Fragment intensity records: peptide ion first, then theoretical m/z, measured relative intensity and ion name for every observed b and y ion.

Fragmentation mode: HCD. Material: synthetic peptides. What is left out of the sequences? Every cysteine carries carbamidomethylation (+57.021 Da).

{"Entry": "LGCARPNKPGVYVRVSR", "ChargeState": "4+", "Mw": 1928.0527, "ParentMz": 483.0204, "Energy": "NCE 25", "peakList": [[171.113, 5, "b2"], [175.119, 1, "y1"], [279.644, 1, "b5 2+"], [331.143, 2, "b3"], [344.870, 9, "y9 3+"], [402.181, 1, "b4"], [449.240, 5, "b8 2+"], [457.933, 1, "y12 3+"], [468.275, 3, "y8 2+"], [497.766, 1, "b9 2+"], [509.967, 2, "y13 3+"], [516.801, 26, "y9 2+"], [523.621, 1, "b14 3+"], [533.646, 15, "y14 3+"], [558.282, 1, "b5"], [580.849, 1, "y10 2+"], [586.990, 40, "y15 3+"], [605.997, 100, "y16 3+"], [686.396, 1, "y12 2+"], [769.377, 1, "b7"], [897.472, 2, "b8"]]}

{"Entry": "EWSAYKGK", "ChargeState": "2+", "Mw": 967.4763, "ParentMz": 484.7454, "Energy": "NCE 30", "peakList": [[147.113, 11, "y1"], [204.134, 19, "y2"], [283.668, 1, "y5 2+"], [316.129, 6, "b2"], [327.184, 19, "y6 2+"], [332.229, 22, "y3"], [420.224, 6, "y7 2+"], [495.293, 34, "y4"], [566.330, 30, "y5"], [653.362, 100, "y6"], [765.357, 1, "b6"], [822.378, 5, "b7"], [839.441, 4, "y7"]]}

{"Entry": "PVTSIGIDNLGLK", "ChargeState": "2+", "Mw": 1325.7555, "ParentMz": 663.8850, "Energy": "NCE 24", "peakList": [[147.113, 6, "y1"], [197.128, 61, "b2"], [260.197, 2, "y2"], [298.176, 35, "b3"], [317.218, 7, "y3"], [385.208, 24, "b4"], [430.302, 2, "y4"], [471.785, 3, "y9 2+"], [498.292, 20, "b5"], [515.301, 1, "y10 2+"], [544.345, 8, "y5"], [555.314, 5, "b6"], [565.824, 7, "y11 2+"], [615.359, 2, "y12 2+"], [659.372, 18, "y6"], [668.398, 4, "b7"], [772.456, 13, "y7"], [783.425, 3, "b8"], [829.478, 100, "y8"], [897.468, 1, "b9"], [942.562, 18, "y9"], [1010.552, 2, "b10"], [1029.594, 27, "y10"], [1067.573, 2, "b11"], [1130.642, 83, "y11"], [1180.657, 1, "b12"], [1229.710, 7, "y12"]]}

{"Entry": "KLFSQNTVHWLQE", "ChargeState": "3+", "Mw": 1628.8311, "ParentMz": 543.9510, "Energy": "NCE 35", "peakList": [[148.060, 100, "y1"], [242.186, 13, "b2"], [276.119, 6, "y2"], [389.255, 12, "b3"], [410.222, 7, "b7 2+"], [476.287, 7, "b4"], [528.285, 89, "b9 2+"], [604.345, 10, "b5"], [621.325, 46, "b10 2+"], [677.867, 20, "b11 2+"], [712.341, 2, "y5"], [718.388, 7, "b6"], [741.896, 5, "b12 2+"], [751.375, 3, "y12 2+"], [811.410, 2, "y6"], [819.436, 5, "b7"], [918.504, 27, "b8"], [1055.563, 23, "b9"], [1241.643, 2, "b10"]]}

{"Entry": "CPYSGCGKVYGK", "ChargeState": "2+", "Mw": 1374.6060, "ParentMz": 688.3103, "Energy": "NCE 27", "peakList": [[147.113, 43, "y1"], [204.134, 71, "y2"], [367.198, 57, "y3"], [421.154, 67, "b3"], [466.266, 23, "y4"], [508.186, 26, "b4"], [559.769, 63, "y10 2+"], [608.295, 82, "y11 2+"], [615.258, 22, "b11 2+"], [868.435, 47, "y8"], [955.467, 100, "y9"], [1009.423, 33, "b9"], [1118.530, 52, "y10"], [1172.486, 23, "b10"]]}